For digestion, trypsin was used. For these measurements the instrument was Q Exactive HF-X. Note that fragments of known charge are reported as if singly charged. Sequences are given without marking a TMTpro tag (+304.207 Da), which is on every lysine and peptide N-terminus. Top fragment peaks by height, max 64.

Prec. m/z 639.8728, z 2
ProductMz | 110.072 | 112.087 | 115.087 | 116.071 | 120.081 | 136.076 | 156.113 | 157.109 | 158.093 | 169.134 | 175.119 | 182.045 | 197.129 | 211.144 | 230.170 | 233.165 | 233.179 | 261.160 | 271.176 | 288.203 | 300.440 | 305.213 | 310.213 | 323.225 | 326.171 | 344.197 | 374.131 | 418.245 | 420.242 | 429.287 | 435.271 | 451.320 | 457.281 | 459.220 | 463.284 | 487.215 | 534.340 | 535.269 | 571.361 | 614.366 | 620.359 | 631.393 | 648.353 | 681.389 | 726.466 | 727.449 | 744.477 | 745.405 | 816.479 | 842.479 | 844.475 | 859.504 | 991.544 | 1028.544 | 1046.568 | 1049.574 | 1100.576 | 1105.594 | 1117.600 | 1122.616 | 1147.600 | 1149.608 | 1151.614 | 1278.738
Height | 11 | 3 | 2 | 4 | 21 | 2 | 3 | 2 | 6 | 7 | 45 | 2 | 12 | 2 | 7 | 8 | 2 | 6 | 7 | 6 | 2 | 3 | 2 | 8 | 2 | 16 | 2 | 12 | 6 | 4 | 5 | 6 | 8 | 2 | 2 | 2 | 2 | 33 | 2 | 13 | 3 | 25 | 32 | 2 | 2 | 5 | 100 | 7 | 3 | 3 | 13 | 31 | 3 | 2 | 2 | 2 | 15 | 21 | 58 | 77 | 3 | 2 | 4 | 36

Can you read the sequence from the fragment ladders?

Precursor (2+) at m/z 639.8728: neutral mass 1277.731 Da.

y ladder, starting at 19.018 for water plus a proton, read from the C-terminus:
y1 175.119: +156.101 = R
y2 288.203: +113.084 = L/I
y3 435.271: +147.068 = F
y4 534.340: +99.069 = V
y5 631.393: +97.053 = P
y6 744.477: +113.084 = L/I
y7 859.504: +115.027 = D
Delta (MH+ - last y): 419.23 = D with the terminal +304.21

Take a proton (1.007) as the start and read the b series from the N-terminus:
b1 420.242: +419.235 = D with the terminal +304.21
b2 535.269: +115.027 = D
b3 648.353: +113.084 = L/I
b4 745.405: +97.052 = P
b5 844.475: +99.070 = V
b6 991.544: +147.069 = F
MH+ less water exceeds the last b ion by 269.18, corresponding to a mass that would fit L/I + R

The spectrum is assigned to DDIPVFLR, calculated mass 1277.730 Da. The steps do not tell L from I, so the letters chosen there are not shown by the ladders.

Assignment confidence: confident
Annotation:
  744.477 y6
  175.119 y1
  1278.738 precursor
  535.269 b2
  648.353 b3
  859.504 y7
  631.393 y5
  120.081 imm F
  344.197 int(PVF)
  844.475 b5
  614.366 y5-NH3
  197.129 int(PV)
  418.245 y3-NH3
  457.281 int(IPVF)
  233.165 int(FL-CO)
  271.176 y2-NH3
  169.134 int(PV-CO)
  745.405 b4
  158.093 y1-NH3
  288.203 y2
  420.242 b1
  261.160 int(FL)
  727.449 y6-NH3
  435.271 y3
  305.213 tag ion
  991.544 b6
  816.479 a5
  620.359 a3
  842.479 y7-NH3
  112.087 imm R-NH3
  310.213 int(IPV)
  326.171 int(DIP)
  211.144 int(IP)
  157.109 y1-H2O
  534.340 y4